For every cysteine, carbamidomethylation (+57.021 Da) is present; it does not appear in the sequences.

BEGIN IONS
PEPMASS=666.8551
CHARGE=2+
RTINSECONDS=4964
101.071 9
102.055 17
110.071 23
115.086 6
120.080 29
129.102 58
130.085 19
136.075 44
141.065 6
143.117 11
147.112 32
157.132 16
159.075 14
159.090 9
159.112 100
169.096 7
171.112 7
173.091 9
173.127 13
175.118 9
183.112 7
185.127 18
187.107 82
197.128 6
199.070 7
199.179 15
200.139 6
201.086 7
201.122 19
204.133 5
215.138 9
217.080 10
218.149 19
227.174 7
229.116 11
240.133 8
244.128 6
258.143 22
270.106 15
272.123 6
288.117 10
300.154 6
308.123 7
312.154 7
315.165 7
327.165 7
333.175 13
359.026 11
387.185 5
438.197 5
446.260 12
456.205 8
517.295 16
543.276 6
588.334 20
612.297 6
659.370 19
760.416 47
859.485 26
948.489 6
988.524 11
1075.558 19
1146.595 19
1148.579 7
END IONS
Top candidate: SVASEVTAAALDAK (prob. 0.99)
Elemental formula: C56H97N15O22 | Precursor mass error: +1.8 ppm | Share of listed intensity explained: 75% | Measured neutral mass: 1331.696 Da
Matched peaks:
| m/z | ion |
|---|---|
| 147.112 | y1 +K |
| 218.149 | y2 +A |
| 333.175 | y3 +D |
| 446.260 | y4 +L |
| 517.295 | y5 +A |
| 588.334 | y6 +A |
| 659.370 | y7 +A |
| 760.416 | y8 +T |
| 859.485 | y9 +V |
| 988.524 | y10 +E |
| 1075.558 | y11 +S |
| 1146.595 | y12 +A |
| 187.107 | b2 +SV |
| 258.143 | b3 +A |
| 129.102 | y1-H2O |
| 130.085 | y1-NH3 |
| 200.139 | y2-H2O |
| 201.122 | y2-NH3 |
| 315.165 | y3-H2O |
| 169.096 | b2-H2O |
| 240.133 | b3-H2O |
| 327.165 | b4-H2O |
| 456.205 | b5-H2O |
| 159.112 | a2 |
| 141.065 | int AS-H2O |
| 143.117 | int VA-CO |
| 157.132 | int AL-CO |
| 159.075 | int AS |
| 171.112 | int VA |
| 173.091 | int TA |
| 185.127 | int AL |
| 199.070 | int SE-H2O |
| 217.080 | int SE |
| 229.116 | int EV |
| 244.128 | int TAA |
| 270.106 | int ASE-H2O |
| 288.117 | int ASE |
| 300.154 | int ALD |
| 387.185 | int VASE |
| 102.055 | imm(E) |

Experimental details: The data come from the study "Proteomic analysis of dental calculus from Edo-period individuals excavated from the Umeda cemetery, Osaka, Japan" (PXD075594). Calculus (<10 mg) decalcified with EDTA (Tryps-IN protocol); EDTA supernatant and washed pellet fractions digested with trypsin and Lys-C, C18 StageTip cleanup; LC-MS/MS on Orbitrap Q Exactive Plus. Conditions of this sample: organism: Homo sapiens; material: dental calculus (archaeological). Proteins were subjected to digestion with trypsin. Instrument: Q Exactive Plus (fragmentation by HCD).